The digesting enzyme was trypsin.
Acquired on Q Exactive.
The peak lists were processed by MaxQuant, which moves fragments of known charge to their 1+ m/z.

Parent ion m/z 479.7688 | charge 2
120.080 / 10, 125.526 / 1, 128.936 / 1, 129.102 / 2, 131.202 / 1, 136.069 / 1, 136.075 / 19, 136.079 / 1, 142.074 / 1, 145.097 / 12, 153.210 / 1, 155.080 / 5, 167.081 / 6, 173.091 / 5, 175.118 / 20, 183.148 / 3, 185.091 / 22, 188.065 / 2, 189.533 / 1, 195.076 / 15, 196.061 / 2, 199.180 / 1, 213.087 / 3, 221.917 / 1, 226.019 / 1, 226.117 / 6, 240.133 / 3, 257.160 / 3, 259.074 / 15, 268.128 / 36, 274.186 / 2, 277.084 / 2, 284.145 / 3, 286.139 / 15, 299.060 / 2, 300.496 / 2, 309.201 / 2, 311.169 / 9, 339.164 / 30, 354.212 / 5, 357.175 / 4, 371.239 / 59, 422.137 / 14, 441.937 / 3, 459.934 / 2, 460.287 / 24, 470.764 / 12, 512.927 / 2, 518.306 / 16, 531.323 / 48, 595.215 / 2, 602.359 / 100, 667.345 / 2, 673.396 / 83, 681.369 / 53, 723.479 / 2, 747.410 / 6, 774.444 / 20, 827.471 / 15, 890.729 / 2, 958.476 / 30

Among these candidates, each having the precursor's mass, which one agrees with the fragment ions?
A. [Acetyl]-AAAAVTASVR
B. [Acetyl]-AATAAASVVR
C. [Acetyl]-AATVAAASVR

Candidate B. The b and y ion matches total 4 for A, 10 for B and 6 for C.

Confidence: very high
Fragment matches:
| m/z | ion |
|---|---|
| 175.118 | y1 |
| 274.186 | y2 |
| 460.287 | y4 |
| 531.323 | y5 |
| 602.359 | y6 |
| 673.396 | y7 |
| 774.444 | y8 |
| 185.091 | b2 |
| 286.139 | b3 |
| 357.175 | b4 |
| 257.160 | y2-NH3 |
| 827.471 | y9-H2O |
| 167.081 | b2-H2O |
| 268.128 | b3-H2O |
| 339.164 | b4-H2O |
| 470.764 | parent-H2O²⁺ |
| 145.097 | internal AT-CO |
| 155.080 | internal AT-H2O |
| 173.091 | internal AT |